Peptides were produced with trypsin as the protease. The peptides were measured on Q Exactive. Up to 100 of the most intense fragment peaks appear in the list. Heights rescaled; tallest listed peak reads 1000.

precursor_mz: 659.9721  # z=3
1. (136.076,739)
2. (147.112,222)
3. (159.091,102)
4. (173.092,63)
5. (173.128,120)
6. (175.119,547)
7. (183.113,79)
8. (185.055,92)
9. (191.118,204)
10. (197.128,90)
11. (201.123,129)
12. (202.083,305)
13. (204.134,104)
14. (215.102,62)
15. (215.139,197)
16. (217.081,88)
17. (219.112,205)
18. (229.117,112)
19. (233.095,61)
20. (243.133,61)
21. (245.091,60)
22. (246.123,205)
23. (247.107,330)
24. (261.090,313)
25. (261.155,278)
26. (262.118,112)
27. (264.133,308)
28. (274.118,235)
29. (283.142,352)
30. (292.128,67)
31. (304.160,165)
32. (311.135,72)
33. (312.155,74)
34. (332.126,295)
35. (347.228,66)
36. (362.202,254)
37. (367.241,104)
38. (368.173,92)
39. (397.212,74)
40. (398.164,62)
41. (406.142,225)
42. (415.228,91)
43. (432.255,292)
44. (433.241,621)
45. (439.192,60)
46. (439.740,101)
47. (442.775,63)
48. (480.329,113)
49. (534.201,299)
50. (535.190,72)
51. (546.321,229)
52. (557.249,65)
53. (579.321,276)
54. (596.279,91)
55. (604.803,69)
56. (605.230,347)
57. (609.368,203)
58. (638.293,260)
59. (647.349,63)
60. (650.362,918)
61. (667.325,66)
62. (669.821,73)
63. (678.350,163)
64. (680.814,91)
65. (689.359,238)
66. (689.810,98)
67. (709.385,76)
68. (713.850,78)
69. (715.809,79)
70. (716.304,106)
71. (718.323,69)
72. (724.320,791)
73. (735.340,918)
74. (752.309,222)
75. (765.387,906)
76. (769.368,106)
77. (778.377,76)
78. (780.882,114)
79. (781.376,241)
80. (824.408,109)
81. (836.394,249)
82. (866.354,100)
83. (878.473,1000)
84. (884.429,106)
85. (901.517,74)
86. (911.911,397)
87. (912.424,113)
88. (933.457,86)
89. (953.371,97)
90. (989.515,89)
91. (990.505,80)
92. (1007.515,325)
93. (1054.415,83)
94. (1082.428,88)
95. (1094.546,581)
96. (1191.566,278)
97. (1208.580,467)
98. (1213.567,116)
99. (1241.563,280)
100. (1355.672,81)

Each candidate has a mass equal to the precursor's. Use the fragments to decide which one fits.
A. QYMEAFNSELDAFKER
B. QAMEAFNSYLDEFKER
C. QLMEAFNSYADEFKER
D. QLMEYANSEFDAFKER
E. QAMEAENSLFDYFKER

A, which is QYMEAFNSELDAFKER. For the b and y ions, the match counts are 16 for A, 4 for B, 4 for C, 6 for D and 4 for E.

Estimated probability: 0.99
Matched peaks:
136.076: Imm-Y
175.119: y1
191.118: internal-AF-CO
201.123: internal-LD-CO
202.083: internal-NS
215.139: internal-EL-CO
217.081: internal-SE
219.112: internal-AF
229.117: internal-LD
233.095: internal-ME-CO
243.133: internal-EL
261.090: internal-ME
262.118: internal-FN
264.133: a2
274.118: b2-H2O
292.128: b2
304.160: y2
332.126: internal-MEA
406.142: b3-NH3
415.228: y3-NH3
432.255: y3
439.740: y7^2
534.201: b4-H2O
535.190: b4-NH3
579.321: y4
596.279: y10-NH3^2
604.803: y10^2
605.230: b5-H2O
650.362: y5
669.821: y11-NH3^2
713.850: y12^2
752.309: b6-H2O
765.387: y6
769.368: y13-H2O^2
778.377: y13^2
866.354: b7-H2O
878.473: y7
953.371: b8-H2O
989.515: y8-H2O
1007.515: y8
1082.428: b9-H2O
1094.546: y9
1191.566: y10-NH3
1208.580: y10
1355.672: y11